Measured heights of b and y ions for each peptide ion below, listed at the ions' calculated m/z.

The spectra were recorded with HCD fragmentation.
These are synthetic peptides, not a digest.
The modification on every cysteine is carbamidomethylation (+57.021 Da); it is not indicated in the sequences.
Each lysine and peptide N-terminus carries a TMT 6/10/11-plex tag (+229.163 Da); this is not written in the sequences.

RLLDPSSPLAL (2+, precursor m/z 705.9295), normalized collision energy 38
132.102 [200] y1
203.139 [314] y2
316.223 [57] y3
386.271 [143] b1
412.763 [114] b5^2+
413.276 [400] y4
456.279 [171] b6^2+
499.355 [29] b2
499.795 [599] b7^2+
500.308 [228] y5
548.322 [514] b8^2+
604.864 [685] b9^2+
612.439 [57] b3
640.382 [257] b10^2+
684.393 [86] y7
727.466 [999] b4
911.551 [57] b6
998.583 [200] b7
1208.720 [29] b9

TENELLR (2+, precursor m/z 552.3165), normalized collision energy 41
175.119 [999] y1
288.203 [110] y2
331.218 [110] b1
401.287 [150] y3
460.260 [150] b2
530.330 [50] y4
574.303 [320] b3
644.373 [130] y5
703.346 [849] b4
773.415 [80] y6
816.430 [280] b5

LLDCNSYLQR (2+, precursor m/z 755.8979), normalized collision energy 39
175.119 [999] y1
303.178 [134] y2
343.254 [896] b1
416.262 [144] y3
456.338 [350] b2
571.365 [876] b3
579.325 [103] y4
666.357 [124] y5
731.396 [196] b4
780.400 [93] y6
845.439 [227] b5
932.471 [391] b6
940.431 [741] y7
1055.458 [227] y8
1095.534 [196] b7
1168.542 [268] y9
1208.618 [62] b8